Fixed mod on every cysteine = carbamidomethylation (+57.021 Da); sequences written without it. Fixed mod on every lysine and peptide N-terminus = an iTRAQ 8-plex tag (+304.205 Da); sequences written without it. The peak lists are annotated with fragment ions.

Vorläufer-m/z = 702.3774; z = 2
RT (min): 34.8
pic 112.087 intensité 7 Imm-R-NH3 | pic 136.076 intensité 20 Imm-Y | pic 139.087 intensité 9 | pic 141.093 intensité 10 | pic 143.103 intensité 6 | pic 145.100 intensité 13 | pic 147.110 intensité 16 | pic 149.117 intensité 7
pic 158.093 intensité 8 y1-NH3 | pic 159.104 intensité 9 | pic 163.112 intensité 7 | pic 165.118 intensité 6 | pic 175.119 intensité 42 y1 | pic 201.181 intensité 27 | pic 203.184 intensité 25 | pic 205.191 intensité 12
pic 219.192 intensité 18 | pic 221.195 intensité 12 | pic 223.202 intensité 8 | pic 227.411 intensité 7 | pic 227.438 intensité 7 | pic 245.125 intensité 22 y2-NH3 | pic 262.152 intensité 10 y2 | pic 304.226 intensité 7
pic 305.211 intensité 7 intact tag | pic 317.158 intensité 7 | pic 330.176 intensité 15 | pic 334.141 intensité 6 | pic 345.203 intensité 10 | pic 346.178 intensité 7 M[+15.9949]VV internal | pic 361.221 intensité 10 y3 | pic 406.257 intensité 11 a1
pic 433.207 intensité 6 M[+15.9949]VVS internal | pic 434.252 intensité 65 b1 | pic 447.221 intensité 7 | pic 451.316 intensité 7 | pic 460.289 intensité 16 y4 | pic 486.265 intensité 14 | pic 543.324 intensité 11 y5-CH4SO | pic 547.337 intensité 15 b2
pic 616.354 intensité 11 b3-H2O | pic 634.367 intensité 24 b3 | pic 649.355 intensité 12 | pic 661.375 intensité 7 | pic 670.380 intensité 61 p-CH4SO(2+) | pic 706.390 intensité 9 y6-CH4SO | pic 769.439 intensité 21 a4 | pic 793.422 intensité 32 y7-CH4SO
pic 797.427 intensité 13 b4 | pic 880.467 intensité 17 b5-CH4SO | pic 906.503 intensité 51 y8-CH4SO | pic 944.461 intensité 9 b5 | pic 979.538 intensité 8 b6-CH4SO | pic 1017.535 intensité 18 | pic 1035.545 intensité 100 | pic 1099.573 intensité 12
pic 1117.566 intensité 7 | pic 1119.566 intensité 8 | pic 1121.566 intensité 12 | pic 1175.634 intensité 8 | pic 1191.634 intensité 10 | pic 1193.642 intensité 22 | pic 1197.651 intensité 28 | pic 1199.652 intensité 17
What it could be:
1. ELSYM[+15.9949]VVSR | 99%
Mass error: -2.2 ppm
Bonds covered: 8 of 8
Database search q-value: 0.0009
Measured neutral mass: 1402.740 Da
Order not fixed by the main ion series: none

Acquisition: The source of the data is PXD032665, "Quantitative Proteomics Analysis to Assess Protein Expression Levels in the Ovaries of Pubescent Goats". Sample species: Capra hircus. Conditions of this sample: strain: Anhui white goat; material: ovary; itraq mix: prepubertal and pubertal ovaries. Peptides were generated by digestion with trypsin. The instrument was Q Exactive HF.